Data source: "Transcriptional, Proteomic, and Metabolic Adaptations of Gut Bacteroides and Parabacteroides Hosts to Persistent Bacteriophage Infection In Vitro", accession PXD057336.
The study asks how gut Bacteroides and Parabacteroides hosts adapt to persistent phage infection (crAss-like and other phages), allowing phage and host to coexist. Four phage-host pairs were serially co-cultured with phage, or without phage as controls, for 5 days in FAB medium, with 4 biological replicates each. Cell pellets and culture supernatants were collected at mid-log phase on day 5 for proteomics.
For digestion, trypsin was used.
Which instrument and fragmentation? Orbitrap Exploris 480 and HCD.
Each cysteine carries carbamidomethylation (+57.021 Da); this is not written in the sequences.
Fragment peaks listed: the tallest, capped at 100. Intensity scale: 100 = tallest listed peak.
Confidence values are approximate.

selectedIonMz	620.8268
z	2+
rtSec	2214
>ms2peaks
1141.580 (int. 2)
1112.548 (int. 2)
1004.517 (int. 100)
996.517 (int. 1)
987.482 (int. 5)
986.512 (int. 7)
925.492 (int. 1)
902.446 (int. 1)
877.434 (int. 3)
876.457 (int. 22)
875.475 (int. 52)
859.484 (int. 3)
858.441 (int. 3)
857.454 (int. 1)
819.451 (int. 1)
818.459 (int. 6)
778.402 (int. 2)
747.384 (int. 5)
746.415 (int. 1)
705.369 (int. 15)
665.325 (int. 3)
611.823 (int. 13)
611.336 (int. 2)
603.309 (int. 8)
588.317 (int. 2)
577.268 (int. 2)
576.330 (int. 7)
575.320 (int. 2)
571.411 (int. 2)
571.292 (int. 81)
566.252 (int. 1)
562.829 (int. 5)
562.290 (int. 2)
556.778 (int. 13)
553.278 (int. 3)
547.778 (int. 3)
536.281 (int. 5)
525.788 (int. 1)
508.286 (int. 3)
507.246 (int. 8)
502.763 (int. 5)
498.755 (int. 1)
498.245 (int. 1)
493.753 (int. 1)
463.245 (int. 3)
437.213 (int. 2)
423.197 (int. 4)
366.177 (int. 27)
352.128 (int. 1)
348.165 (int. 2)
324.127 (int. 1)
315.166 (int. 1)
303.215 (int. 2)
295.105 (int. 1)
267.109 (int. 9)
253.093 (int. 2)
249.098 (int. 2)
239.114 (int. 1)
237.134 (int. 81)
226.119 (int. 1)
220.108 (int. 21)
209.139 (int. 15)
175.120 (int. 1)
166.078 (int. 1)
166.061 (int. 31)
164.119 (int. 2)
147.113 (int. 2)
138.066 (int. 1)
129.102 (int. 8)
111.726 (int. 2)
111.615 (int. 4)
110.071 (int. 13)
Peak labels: y1 +K 147.113, y2 +R 303.215, y3 +C 463.245, y4 +L 576.330, y5 +E 705.369, y6 +I 818.459, y7 +G 875.475, y8 +E 1004.517, y8²⁺ 502.763, y9 +H 1141.580, y9²⁺ 571.292, b2 +VH 237.134, b3 +E 366.177, b4 +G 423.197, b5 +I 536.281, b6 +E 665.325, b7 +L 778.402, b9²⁺ +CR 547.778, y1-H2O 129.102, y7-H2O 857.454, y7-NH3 858.441, y8-H2O 986.512, y8-NH3 987.482, y8-H2O²⁺ 493.753, y9-H2O²⁺ 562.290, b3-H2O 348.165, a2 209.139, a5 508.286, parent-H2O²⁺ 611.823, int(HE-CO) 239.114, int(HE-H2O) 249.098, int(HE) 267.109, int(HEG) 324.127, int(HEGI) 437.213, imm H 110.071
Proposed sequence: VHEGIELCRK [0.99]
PTMs: only the fixed ones | Chemical formula: C52H89N17O16S | Calculated mass: 1239.6394 Da | Error: -0.3 ppm | Intensity explained: 75% | Cleavages seen: 9 of 9 | Measured neutral mass: 1239.639 Da | Order not shown by the fragments: none